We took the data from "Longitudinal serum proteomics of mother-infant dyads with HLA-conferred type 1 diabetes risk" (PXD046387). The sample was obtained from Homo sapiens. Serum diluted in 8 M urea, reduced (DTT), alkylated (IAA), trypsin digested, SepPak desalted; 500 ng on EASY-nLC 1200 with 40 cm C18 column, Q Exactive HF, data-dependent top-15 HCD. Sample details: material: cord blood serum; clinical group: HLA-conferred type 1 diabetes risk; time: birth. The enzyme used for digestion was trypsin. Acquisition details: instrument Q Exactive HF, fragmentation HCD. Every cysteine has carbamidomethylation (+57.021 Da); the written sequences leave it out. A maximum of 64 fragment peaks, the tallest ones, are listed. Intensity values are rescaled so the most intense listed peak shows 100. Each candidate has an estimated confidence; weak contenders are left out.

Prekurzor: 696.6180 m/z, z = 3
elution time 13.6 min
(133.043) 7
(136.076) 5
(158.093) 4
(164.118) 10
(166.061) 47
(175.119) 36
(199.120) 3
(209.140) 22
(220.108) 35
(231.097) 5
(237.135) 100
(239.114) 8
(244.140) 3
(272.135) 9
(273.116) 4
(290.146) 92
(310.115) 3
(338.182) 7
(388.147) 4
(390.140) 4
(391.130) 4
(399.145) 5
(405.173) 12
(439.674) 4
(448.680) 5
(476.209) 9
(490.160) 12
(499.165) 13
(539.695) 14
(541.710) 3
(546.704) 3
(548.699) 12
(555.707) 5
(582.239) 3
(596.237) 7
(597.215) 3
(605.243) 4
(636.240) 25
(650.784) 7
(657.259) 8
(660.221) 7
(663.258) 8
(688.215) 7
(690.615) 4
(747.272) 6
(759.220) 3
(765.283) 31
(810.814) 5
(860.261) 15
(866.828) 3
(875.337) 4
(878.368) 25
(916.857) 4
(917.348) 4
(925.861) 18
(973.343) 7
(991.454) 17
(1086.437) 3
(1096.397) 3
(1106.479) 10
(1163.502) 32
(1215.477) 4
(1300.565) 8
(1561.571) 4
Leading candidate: unknown
Neutral mass: 2086.832 Da